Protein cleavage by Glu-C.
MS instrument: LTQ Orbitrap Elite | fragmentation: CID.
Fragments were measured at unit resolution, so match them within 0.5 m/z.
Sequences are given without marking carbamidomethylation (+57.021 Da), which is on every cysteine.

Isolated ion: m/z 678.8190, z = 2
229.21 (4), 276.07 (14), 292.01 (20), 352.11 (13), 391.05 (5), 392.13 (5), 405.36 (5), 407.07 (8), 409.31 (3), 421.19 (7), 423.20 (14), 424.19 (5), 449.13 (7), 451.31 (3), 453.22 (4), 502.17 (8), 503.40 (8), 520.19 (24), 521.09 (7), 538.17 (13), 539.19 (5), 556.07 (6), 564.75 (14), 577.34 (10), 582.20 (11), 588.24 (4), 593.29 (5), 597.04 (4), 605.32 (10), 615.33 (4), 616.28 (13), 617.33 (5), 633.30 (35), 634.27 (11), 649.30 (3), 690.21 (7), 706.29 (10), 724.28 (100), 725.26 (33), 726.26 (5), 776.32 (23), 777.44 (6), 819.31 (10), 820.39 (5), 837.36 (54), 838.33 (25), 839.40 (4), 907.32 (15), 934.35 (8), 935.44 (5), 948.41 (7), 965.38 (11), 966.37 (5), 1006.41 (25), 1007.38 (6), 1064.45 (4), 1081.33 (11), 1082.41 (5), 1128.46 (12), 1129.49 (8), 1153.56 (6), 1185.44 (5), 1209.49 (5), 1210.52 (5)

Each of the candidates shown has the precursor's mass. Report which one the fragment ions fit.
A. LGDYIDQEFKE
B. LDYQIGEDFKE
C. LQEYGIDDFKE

B

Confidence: 99%
Annotated peaks: 724.28 y6 | 837.36 y7 | 633.30 b5 | 725.26 y6 iso1 | 838.33 y7 iso1 | 520.19 b4 | 564.75 y9 2+ | 423.20 y3 | 276.07 y2 | 538.17 y4 | 616.28 b5-NH3 | 1128.46 y9 | 634.27 b5 iso1 | 965.38 y8 | 1081.33 b9 | 605.32 a5 or b10 2+ | 819.31 b7 | 706.29 y6-H2O | 502.17 b4-H2O | 934.35 b8 | 1129.49 y9 iso1 | 948.41 y8-NH3 | 690.21 b6 | 966.37 y8 iso1 | 424.19 y3 iso1 | 392.13 b3 | 1082.41 b9 iso1 | 935.44 b8 iso1 | 1209.49 b10 | 617.33 b5-NH3 iso1 | 539.19 y4 iso1 | 1064.45 b9-NH3 | 615.33 b5-H2O | 649.30 y5-H2O